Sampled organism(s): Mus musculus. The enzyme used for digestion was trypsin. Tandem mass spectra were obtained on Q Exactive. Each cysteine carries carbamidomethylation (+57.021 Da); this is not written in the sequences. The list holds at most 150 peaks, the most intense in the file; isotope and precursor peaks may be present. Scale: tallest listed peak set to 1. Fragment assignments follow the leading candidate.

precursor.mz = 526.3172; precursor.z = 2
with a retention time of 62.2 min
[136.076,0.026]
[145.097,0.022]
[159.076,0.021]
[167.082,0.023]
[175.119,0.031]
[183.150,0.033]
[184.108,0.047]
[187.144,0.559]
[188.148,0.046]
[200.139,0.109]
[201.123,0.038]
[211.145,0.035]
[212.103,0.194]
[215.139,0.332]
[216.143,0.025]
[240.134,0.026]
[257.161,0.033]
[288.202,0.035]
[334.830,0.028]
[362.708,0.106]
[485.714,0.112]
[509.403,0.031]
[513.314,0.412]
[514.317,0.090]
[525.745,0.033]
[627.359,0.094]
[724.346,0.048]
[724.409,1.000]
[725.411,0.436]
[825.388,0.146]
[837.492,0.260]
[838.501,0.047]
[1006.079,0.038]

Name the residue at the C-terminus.
That is arginine (R).

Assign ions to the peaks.
y1 +R = 175.12, y5 = 513.31, y5++ = 257.16, y6 +N = 627.36, y7 +P = 724.41, y7++ = 362.71, y8 +I = 837.49, b2 +TI = 215.14, a2 = 187.14, int(IP-CO) = 183.15, int(PN-CO) = 184.11, int(IP) = 211.15, int(PN) = 212.10, a2 M+1 = 188.15, b2 M+1 = 216.14, y5 M+1 = 514.32, y7 M+1 = 725.41, y8 M+1 = 838.50

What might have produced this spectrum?
TIIPNPLAGR - 99%

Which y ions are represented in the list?
y1, y5, y6, y7 and y8.